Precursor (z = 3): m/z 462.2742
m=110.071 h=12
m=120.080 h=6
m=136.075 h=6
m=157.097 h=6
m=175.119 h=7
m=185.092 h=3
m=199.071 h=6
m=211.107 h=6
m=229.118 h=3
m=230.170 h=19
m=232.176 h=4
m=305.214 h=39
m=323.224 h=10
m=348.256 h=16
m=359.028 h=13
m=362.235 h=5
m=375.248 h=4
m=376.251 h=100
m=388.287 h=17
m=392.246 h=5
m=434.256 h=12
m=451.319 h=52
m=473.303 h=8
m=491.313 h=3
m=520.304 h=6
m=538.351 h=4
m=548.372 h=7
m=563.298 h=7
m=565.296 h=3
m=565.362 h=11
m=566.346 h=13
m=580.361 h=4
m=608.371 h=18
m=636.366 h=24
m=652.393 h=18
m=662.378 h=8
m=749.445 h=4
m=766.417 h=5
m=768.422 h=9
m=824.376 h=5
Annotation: 136.075 = immonium Y | 157.097 = PS-CO internal | 185.092 = PS internal | 305.214 = cleaved tag | 348.256 = a1 | 376.251 = b1 | 451.319 = y1 | 473.303 = b2 | 565.362 = y2 | 608.371 = a3 | 636.366 = b3 | 652.393 = y3 | 749.445 = y4
Peptide: (tmtpro)-APYPSNK(tmtpro) - almost certain
PTMs: a TMTpro tag on the N-terminus and a TMTpro tag on K7 | Protein match: Villin-like protein (Vill, Q91YD6) | Residues: 595-601 | Organism: Mus musculus | Precursor neutral mass: 1383.801 Da

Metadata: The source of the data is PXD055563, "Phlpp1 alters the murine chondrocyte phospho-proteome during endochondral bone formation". organism=Mus musculus. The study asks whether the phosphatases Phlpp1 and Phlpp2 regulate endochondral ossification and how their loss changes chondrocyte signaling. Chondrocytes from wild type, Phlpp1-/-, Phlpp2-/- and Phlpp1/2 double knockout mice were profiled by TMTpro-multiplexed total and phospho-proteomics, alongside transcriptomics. The sample: material: chondrocytes; extract: total protein (unenriched); fraction: 10. The proteins underwent trypsin digestion. Data acquired on Orbitrap Fusion Lumos.